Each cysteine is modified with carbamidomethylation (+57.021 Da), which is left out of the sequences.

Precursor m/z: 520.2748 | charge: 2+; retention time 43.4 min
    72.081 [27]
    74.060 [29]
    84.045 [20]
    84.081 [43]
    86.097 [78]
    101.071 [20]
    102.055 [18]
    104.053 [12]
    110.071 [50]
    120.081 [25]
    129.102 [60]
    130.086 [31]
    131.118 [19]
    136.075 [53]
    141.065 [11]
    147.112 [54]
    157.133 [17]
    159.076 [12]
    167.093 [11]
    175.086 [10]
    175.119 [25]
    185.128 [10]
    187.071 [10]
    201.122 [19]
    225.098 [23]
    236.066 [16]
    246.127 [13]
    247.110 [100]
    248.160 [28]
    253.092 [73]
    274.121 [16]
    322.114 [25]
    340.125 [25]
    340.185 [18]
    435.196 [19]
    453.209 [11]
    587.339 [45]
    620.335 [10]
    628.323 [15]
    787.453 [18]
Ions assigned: 147.112 = y(1) +K, 248.160 = y(2) +T, 587.339 = y(5) +PLE, 787.453 = y(7) +SI, 253.092 = b(2) +N[Deamidated]H, 340.125 = b(3) +S, 453.209 = b(4) +I, 129.102 = y(1)-H2O, 130.086 = y(1)-NH3, 236.066 = b(2)-NH3, 322.114 = b(3)-H2O, 435.196 = b(4)-H2O, 225.098 = a(2), 201.122 = internal SI, 340.185 = internal PLE, 74.060 = Imm-T, 84.045 = Imm-E-H2O, 84.081 = Imm-K-NH3, 86.097 = Imm-L/I, 102.055 = Imm-E, 110.071 = Imm-H
Peptide: N[Deamidated]HSIPLETK
Probability: 0.98
Chemical formula: C45H74N12O16 | Calculated monoisotopic mass: 1038.5346 Da | Matched intensity: 63% | Backbone bonds with an ion: 5 of 8 | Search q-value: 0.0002 | Neutral mass: 1038.535 Da | Order taken from the database: N1-H2, P5-E7

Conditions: Sample from Mus musculus. Sample details: genotype: wild type. The proteins were cleaved with trypsin. For these measurements the instrument was Q Exactive Plus and fragmentation was done by HCD.